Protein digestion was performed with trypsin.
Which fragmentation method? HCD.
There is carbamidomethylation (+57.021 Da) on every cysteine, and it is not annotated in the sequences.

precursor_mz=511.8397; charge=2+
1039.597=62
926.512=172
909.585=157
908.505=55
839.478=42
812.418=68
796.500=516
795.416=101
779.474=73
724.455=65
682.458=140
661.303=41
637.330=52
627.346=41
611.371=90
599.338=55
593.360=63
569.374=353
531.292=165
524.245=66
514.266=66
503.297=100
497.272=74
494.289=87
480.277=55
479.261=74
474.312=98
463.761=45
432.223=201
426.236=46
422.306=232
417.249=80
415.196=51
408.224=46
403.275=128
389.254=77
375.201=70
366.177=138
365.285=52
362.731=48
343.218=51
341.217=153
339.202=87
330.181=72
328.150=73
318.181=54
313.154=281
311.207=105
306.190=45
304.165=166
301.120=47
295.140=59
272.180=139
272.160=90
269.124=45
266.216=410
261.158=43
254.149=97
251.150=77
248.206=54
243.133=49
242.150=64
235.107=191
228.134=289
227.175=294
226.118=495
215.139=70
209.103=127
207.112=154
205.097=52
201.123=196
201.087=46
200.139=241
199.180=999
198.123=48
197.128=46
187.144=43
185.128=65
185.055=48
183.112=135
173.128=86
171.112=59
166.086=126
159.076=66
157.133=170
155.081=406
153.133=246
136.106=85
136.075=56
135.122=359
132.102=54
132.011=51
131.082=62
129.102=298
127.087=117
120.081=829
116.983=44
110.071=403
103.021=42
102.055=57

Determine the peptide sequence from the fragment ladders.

At charge 2+, a precursor m/z of 511.8397 gives a neutral mass of 1021.665 Da.

y ions, from the C-terminus, starting at water plus a proton (19.018):
y1 153.133: +134.115 = K(+6.02)
y2 266.216: +113.083 = L/I
y3 365.285: +99.069 = V
y4 422.306: +57.021 = G
y5 569.374: +147.068 = F
y6 682.458: +113.084 = L/I
y7 796.500: +114.042 = N
y8 909.585: +113.085 = L/I
Between the last y ion and the whole peptide (MH+): 113.09 = L/I

b ladder (N-terminus first), start = proton (1.007):
b2 227.175: +226.168 = a gap consistent with L/I + L/I
b3 341.217: +114.042 = N

The spectrum is assigned to ILNIFGVIK[+6.0201], calculated mass 1021.663 Da. The ladders do not distinguish L from I.

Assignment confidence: almost certain
Explained peaks:
| m/z | ion |
|---|---|
| 199.180 | a2 |
| 120.081 | immonium F |
| 796.500 | y7 |
| 266.216 | y2 |
| 135.122 | y1-H2O |
| 569.374 | y5 |
| 227.175 | b2 |
| 153.133 | y1 |
| 422.306 | y4 |
| 432.223 | internal NIFG |
| 304.165 | internal FGV |
| 909.585 | y8 |
| 341.217 | b3 |
| 682.458 | y6 |
| 136.106 | y1-NH3 |
| 417.249 | internal IFGV |
| 779.474 | y7-NH3 |
| 375.201 | internal NIF |
| 248.206 | y2-H2O |
| 318.181 | internal IFG |
| 365.285 | y3 |